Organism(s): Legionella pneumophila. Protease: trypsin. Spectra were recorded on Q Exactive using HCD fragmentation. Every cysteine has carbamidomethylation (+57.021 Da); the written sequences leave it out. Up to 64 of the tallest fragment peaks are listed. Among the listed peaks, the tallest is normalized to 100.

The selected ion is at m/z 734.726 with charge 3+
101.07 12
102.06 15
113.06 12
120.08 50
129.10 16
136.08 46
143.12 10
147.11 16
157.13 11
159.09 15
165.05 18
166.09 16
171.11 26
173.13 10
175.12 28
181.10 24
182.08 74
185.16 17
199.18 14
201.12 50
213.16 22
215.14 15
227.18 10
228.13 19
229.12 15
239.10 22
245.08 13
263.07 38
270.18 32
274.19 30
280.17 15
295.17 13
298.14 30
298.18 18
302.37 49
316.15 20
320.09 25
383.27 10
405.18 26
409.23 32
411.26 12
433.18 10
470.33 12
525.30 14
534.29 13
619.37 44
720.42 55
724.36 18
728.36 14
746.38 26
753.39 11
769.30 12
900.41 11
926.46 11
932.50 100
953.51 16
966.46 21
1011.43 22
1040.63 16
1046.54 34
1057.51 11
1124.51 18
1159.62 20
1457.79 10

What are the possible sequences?
  M[+15.9949]DGISLLPTVLNPDTPLPHR 0.99

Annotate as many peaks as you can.
175.12 y1, 263.07 b2, 280.17 int. PTV-18, 298.18 int. PTV, 320.09 b3, 405.18 a4, 409.23 y3, 411.26 int. SLLP, 433.18 b4, 525.30 int. PTVLN, 619.37 y5, 720.42 y6, 728.36 b7-18, 746.38 b7, 926.46 b9-18, 932.50 y8, 1046.54 y9, 1159.62 y10

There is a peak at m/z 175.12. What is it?
The peak at m/z 175.12 is assigned to y1, which represents the last residue (R), charge 1+.